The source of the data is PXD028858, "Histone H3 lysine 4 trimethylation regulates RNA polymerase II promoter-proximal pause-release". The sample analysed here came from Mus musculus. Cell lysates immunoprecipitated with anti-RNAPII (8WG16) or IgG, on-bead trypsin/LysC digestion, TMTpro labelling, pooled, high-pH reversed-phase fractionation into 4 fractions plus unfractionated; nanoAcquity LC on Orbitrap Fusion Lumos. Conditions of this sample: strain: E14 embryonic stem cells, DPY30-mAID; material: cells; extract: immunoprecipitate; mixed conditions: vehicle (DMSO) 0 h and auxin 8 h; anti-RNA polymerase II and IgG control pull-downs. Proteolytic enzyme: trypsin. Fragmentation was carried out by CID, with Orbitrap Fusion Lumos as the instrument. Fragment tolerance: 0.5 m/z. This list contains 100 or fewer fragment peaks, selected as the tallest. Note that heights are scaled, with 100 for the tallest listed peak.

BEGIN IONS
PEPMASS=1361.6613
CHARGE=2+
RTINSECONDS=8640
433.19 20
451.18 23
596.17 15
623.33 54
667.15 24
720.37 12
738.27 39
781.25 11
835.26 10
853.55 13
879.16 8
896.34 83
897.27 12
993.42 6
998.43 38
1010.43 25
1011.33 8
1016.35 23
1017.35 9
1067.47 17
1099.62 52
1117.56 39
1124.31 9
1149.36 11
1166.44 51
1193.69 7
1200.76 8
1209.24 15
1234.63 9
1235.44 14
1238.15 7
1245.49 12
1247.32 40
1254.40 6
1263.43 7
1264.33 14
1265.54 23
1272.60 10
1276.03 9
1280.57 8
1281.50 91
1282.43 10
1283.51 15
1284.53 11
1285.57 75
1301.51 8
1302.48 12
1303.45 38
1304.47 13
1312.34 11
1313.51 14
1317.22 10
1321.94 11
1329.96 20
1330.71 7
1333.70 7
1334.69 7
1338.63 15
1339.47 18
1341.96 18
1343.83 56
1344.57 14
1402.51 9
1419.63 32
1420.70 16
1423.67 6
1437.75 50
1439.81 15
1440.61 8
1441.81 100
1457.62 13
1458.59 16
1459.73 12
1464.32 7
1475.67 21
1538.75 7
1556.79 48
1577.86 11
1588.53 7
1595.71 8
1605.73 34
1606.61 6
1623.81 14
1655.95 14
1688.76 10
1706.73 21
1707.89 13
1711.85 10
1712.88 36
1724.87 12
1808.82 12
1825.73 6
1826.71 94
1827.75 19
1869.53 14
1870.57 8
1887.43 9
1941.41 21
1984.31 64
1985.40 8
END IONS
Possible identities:
- (+304.21)-QYANDNGVDGVWTYD(-18.01)DATK(+304.21) 45%
- (+304.21)-QYANDNGVDGVWT(-18.01)YDDATK(+304.21) 25%
- (+304.21)-QYANDNGVDGVWTYDD(-18.01)ATK(+304.21) 15%
- none of these 15%
Too few site-determining ions to place the modification firmly.
Protein match: Immunoglobulin G-binding protein G (spg, P06654)
Protein positions: 328-346
Protein's organism: Streptococcus sp.
Precursor neutral mass: 2721.308 Da
Interpreted peaks, assuming the first: {"433.19": "b1", "451.18": "y1", "596.17": "b2", "623.33": "y3", "667.15": "b3", "720.37": "y4-H2O", "738.27": "y4", "781.25": "b4", "835.26": "y5", "879.16": "b5-NH3", "896.34": "b5", "897.27": "b5 M+1", "993.42": "b6-NH3", "998.43": "y6", "1010.43": "b6", "1011.33": "b6 M+1", "1067.47": "b7", "1099.62": "y7", "1149.36": "b8-NH3", "1166.44": "b8", "1263.43": "b9-H2O", "1281.50": "b9", "1282.43": "b9 M+1", "1285.57": "y8", "1338.63": "b10", "1419.63": "b11-H2O", "1420.70": "b11-H2O M+1", "1423.67": "y10-H2O", "1437.75": "b11", "1441.81": "y10", "1538.75": "y11-H2O", "1556.79": "y11", "1595.71": "a12", "1605.73": "b12-H2O", "1623.81": "b12", "1655.95": "y12", "1706.73": "b13-H2O", "1707.89": "b13-H2O M+1", "1712.88": "y13", "1724.87": "b13", "1808.82": "y14-H2O", "1826.71": "y14", "1827.75": "y14 M+1"}